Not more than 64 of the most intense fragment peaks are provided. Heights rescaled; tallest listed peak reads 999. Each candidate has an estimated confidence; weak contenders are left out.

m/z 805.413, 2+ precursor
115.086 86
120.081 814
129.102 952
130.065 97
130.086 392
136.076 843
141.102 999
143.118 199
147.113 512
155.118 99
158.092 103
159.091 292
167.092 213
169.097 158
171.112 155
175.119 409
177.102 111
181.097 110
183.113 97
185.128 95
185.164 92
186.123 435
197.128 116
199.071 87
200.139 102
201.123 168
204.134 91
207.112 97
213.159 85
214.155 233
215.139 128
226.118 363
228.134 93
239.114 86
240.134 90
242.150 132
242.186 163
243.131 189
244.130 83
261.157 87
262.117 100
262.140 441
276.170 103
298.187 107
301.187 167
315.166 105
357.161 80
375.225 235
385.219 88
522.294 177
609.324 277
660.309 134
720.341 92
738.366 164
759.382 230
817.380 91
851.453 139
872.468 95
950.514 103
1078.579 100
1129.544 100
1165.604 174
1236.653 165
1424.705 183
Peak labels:
  147.11 y(1) +K
  262.14 y(2) +D
  375.23 y(3) +L
  522.29 y(4) +F
  609.32 y(5) +S
  738.37 y(6) +E
  851.45 y(7) +I
  950.51 y(8) +V
  1078.58 y(10) +GA
  1165.60 y(11) +S
  1236.65 y(12) +A
  1424.71 y(14) +GM
  186.12 b(1) +[Carbamidomethyl]-K
  660.31 b(7)
  759.38 b(8) +V
  872.47 b(9) +I
  129.10 y(1)-H2O
  130.09 y(1)-NH3
  244.13 y(2)-H2O
  226.12 b(2)-NH3
  357.16 b(3)-NH3
  228.13 internal GAV
  315.17 internal SGAV
  120.08 immonium F
Candidate: [Carbamidomethyl]-KGMASGAVIESFLDK, probability 0.45; else K[Carbamidomethyl]GMASGAVIESFLDK, probability 0.30
Neutral mass: 1608.811 Da

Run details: The specimen is from Escherichia coli. Digestion enzyme: trypsin. The instrument was Q Exactive, and the fragmentation method was HCD.